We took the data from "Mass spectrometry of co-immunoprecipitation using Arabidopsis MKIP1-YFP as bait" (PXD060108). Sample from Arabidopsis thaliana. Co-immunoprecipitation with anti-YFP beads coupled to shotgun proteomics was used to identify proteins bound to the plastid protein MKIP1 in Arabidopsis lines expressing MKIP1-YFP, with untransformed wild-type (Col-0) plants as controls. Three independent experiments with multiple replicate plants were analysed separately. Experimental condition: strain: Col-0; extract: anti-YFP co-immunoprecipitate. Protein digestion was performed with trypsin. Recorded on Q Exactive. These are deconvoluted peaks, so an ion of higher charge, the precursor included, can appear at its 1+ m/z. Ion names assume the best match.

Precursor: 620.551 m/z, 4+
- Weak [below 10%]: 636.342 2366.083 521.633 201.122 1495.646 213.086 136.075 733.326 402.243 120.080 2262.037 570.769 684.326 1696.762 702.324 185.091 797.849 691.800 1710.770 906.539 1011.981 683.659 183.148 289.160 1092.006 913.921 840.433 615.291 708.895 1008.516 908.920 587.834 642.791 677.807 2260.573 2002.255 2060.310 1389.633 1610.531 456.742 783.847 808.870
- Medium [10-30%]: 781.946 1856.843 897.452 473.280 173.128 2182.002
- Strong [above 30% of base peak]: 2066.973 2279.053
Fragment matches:
mz,ion
120.08,imm F
136.08,imm Y
173.13,a2
185.09,int SP
201.12,b2
213.09,int PD
289.16,y2
402.24,y3
473.28,y4
636.34,y5
840.43,y7
897.45,y8
1495.65,y14
1696.76,b17
1856.84,y17
2066.97,y19
2182.00,y20
2262.04,y21-NH3
2279.05,y21
2366.08,y22
Match: ISPDPIFLTSEASSVGGFYAINR and a calcium ion in place of two protons (+37.947 Da), position not fixed by the fragments
How sure: highly likely
Measured neutral mass: 2478.175 Da